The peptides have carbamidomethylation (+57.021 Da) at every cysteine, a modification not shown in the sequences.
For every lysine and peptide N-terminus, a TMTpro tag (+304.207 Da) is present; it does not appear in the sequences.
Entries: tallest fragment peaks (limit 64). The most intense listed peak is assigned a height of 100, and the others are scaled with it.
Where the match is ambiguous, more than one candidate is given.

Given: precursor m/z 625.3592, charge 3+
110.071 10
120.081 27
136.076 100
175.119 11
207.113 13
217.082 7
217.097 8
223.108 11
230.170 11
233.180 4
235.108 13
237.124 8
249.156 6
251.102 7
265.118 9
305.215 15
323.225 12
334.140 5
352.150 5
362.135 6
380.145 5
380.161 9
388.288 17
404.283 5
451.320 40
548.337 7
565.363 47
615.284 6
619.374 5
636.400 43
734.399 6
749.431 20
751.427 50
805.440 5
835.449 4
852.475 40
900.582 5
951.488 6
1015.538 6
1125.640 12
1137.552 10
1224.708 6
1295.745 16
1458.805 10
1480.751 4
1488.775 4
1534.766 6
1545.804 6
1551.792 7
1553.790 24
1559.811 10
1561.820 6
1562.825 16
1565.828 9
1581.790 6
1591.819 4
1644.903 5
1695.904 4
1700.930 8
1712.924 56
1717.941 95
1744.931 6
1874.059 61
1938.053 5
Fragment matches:
175.119 → y1
749.431 → y6
951.488 → y8
1137.552 → y10
1125.640 → b5
1224.708 → b6
1295.745 → b7
1458.805 → b8
1874.059 → prec
136.076 → immonium Y
305.215 → tag ion
Best match: KGESDVAYIQR
Reliability: 99%
Modifications: only the fixed ones; Chemical formula: C70[13C]14H138N18[15N]4O25; Monoisotopic mass: 1873.0555 Da; Precursor mass error: +0.2 ppm; Matched intensity: 26%; Bond coverage: 7 of 10; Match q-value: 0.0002; Measured neutral mass: 1873.056 Da; Stretches of unproven order: G2-E3, S4-D5, I9-Q10

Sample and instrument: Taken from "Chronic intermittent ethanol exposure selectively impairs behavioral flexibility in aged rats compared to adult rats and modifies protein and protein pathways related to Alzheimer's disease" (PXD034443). The specimen is from Rattus norvegicus. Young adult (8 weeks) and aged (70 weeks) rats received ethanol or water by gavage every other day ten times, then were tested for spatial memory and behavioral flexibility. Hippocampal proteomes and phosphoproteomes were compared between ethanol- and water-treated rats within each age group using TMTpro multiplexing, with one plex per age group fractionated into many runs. Protein cleavage by trypsin. The instrument was Q Exactive HF.